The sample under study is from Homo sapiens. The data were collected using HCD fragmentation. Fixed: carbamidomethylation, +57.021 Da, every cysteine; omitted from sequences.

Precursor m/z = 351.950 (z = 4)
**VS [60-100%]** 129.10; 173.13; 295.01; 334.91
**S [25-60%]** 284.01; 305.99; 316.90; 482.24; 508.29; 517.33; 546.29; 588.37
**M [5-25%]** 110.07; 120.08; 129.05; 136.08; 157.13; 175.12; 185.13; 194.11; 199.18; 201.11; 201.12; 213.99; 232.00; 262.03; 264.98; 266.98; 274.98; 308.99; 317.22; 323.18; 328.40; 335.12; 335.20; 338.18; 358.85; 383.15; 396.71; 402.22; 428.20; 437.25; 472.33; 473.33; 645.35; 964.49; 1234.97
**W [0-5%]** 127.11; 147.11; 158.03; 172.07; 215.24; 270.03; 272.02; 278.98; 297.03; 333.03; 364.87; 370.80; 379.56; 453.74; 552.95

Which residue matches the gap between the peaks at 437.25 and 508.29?
The residue matching the gap of 71.04 is alanine (A), residue mass 71.04.

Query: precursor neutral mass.
1403.771 Da, the result of (m/z minus 1.00728) times 4.

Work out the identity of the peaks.
175.12  y1
338.18  y2
437.25  y3
508.29  y4
645.35  y5
323.18  y5++
396.71  y6++
482.24  y8++
546.29  y9++
402.22  y10+++
201.12  b2
173.13  a2
110.07  H immonium
120.08  F immonium
136.08  Y immonium

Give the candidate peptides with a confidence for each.
SLIKGNFHAVYR - confident

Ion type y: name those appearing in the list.
y1, y2, y3, y4, y5, y6, y8, y9 and y10.

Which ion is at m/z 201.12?
m/z 201.12 is assigned as b2, that is, the first 2 residues (SL), charge 1+.